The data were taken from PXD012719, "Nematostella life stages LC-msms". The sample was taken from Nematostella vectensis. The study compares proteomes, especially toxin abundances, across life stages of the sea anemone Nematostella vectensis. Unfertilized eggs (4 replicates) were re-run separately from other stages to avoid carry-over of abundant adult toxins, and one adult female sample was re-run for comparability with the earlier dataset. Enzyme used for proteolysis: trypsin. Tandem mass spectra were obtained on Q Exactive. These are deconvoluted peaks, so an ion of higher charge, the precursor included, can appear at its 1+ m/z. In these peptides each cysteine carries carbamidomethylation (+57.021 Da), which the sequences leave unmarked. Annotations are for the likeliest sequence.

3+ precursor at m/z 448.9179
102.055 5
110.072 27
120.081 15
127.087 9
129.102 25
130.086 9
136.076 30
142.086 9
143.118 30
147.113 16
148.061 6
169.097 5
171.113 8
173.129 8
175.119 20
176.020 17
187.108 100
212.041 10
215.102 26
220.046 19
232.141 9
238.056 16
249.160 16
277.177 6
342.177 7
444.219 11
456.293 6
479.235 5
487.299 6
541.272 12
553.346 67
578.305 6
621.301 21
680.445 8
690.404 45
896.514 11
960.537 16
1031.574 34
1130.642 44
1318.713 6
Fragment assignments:
175.12 y1 +R
456.29 y4 +PAI
553.35 y5 +P
277.18 y5²⁺
690.40 y6 +H
960.54 y9 +NGV
1031.57 y10 +A
1130.64 y11 +V
215.10 b2 +DV
187.11 a2
143.12 internal-VA-CO
169.10 internal-PA
171.11 internal-VA
342.18 internal-VANG
110.07 imm H
Peptide: DVVANGVHPPAIR, 0.99
Modifications: none
Matched intensity: 59%
Bonds covered: 7 of 12
From protein: Arginine--tRNA ligase, cytoplasmic (NEMVEDRAFT_v1g229489, A7S644)
Protein positions: 105-117
Organism: Nematostella vectensis
Residues whose order the peaks leave open: D1-V2, N5-V7, P10-I12